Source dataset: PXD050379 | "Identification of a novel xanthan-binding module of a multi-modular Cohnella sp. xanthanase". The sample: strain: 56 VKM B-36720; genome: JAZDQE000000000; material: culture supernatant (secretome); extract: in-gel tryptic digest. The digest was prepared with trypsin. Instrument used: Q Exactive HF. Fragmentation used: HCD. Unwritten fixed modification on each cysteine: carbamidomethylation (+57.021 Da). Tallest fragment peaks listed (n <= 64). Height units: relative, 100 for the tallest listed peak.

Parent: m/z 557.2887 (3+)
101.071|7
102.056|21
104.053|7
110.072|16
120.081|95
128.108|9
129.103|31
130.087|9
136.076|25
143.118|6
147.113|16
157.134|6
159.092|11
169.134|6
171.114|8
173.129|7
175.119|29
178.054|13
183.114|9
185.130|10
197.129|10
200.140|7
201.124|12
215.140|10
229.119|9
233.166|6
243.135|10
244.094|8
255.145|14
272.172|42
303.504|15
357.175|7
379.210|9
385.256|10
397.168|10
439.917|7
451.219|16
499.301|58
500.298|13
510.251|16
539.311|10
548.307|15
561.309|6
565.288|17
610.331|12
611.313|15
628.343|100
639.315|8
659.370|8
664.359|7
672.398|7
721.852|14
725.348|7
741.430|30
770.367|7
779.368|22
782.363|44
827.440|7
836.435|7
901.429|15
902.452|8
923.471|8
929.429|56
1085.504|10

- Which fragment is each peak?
  628.34 -> y5; 120.08 -> imm. F; 499.30 -> y4; 929.43 -> b10; 782.36 -> b9; 272.17 -> y2; 741.43 -> y6; 175.12 -> y1; 102.06 -> imm. E; 110.07 -> imm. H; 510.25 -> b5; 611.31 -> y5-NH3; 255.15 -> y2-NH3; 610.33 -> y5-H2O; 397.17 -> b4; 197.13 -> IT-H2O internal; 215.14 -> IT internal; 243.14 -> IE internal; 385.26 -> y3; 244.09 -> EN internal; 104.05 -> imm. M; 725.35 -> b8; 357.18 -> IEN internal

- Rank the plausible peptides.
    GMAHITGGGFIENIPR 99%

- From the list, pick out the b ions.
  b4, b5, b8, b9 and b10.

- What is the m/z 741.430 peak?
  Ion: y6. m/z: 741.430. Corresponds to the last 6 residues (IENIPR), charge 1+.